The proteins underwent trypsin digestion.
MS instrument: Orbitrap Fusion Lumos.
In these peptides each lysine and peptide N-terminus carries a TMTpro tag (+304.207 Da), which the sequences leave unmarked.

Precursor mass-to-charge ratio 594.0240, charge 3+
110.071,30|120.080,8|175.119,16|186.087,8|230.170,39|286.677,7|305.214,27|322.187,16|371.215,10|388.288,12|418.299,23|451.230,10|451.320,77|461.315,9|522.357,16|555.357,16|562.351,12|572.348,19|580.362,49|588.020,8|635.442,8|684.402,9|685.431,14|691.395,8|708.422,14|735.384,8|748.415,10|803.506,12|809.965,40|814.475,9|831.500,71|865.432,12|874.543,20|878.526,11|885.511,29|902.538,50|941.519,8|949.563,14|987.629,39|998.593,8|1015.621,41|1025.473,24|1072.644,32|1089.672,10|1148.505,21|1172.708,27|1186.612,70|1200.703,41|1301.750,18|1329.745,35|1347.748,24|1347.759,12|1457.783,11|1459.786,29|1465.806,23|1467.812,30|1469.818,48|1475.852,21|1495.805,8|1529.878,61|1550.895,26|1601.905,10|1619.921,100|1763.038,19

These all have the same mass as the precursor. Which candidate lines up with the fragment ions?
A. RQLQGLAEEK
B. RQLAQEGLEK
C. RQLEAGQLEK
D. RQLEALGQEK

D

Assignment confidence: high, 99%
Matched peaks:
- b2-NH3^2, 286.677
- whole tag, 305.214
- y1, 451.320
- b1, 461.315
- y2-H2O, 562.351
- b2-NH3, 572.348
- y2, 580.362
- prec-H2O^3, 588.020
- b3-NH3, 685.431
- y3-NH3, 691.395
- y3, 708.422
- y4-NH3, 748.415
- a4, 803.506
- b4-NH3, 814.475
- b4, 831.500
- a5, 874.543
- y5, 878.526
- b5-NH3, 885.511
- b5, 902.538
- y6, 949.563
- a6, 987.629
- b6-NH3, 998.593
- b6, 1015.621
- b7, 1072.644
- a8, 1172.708
- b8, 1200.703
- y9-H2O, 1301.750
- b9, 1329.745